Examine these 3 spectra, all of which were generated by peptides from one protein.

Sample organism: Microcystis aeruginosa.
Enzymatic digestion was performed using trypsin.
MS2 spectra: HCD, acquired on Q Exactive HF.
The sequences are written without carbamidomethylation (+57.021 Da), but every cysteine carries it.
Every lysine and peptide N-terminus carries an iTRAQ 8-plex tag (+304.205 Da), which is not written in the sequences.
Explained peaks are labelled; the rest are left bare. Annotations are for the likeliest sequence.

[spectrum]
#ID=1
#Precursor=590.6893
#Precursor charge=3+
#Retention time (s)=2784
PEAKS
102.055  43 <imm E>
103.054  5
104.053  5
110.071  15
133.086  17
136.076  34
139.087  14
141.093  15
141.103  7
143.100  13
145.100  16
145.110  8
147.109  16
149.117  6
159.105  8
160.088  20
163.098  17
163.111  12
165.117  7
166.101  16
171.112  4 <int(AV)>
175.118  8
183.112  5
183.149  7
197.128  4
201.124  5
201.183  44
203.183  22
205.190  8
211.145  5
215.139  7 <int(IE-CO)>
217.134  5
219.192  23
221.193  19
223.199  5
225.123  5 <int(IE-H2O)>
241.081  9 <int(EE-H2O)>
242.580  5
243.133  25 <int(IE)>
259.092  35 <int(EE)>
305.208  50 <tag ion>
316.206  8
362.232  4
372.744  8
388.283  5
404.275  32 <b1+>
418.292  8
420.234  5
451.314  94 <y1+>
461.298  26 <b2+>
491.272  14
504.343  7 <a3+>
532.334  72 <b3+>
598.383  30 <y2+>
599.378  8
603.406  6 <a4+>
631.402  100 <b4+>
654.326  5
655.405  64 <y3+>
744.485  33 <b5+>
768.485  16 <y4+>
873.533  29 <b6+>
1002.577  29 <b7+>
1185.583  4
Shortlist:
1) VGAVIEELGFK, probability 0.99

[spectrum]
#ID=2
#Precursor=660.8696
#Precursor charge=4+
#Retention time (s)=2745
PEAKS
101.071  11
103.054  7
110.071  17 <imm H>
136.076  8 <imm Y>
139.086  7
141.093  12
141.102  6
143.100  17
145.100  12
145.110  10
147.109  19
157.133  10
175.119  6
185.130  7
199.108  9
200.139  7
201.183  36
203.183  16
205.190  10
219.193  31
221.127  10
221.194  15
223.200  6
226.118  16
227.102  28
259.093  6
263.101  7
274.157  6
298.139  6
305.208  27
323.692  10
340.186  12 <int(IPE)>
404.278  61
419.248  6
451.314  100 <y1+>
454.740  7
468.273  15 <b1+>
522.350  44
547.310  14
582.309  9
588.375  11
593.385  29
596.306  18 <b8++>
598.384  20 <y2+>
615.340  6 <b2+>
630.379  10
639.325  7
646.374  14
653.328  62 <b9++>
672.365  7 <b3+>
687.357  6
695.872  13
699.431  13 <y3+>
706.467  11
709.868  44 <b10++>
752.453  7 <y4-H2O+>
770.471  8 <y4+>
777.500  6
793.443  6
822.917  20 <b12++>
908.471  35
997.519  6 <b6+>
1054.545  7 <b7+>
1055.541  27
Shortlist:
1) YFGPIDGHNIPELIATFK, probability 0.99

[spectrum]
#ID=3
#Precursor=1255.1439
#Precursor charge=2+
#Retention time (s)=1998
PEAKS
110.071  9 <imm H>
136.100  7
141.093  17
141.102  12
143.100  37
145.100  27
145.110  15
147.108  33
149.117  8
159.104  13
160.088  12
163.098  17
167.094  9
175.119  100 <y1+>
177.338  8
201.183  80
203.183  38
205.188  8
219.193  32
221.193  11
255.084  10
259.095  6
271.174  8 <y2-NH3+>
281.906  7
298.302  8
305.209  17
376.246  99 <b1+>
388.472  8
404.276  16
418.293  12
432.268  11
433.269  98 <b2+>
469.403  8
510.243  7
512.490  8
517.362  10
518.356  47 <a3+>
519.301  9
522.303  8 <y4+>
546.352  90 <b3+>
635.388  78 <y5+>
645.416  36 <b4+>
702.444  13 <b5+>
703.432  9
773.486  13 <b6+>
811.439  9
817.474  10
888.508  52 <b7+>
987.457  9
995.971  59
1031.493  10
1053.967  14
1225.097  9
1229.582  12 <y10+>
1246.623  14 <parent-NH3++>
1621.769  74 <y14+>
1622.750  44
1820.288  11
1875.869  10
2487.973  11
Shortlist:
1) AGIVGADGPTHQGMYDIAYLR, probability 0.99

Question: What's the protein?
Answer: 1-deoxy-D-xylulose-5-phosphate synthase (dxs, B0JL88).

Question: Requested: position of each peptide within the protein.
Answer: VGAVIEELGFK (238-248), YFGPIDGHNIPELIATFK (249-266), AGIVGADGPTHQGMYDIAYLR (421-441).

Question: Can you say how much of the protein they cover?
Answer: 8% (50 of 636 residues).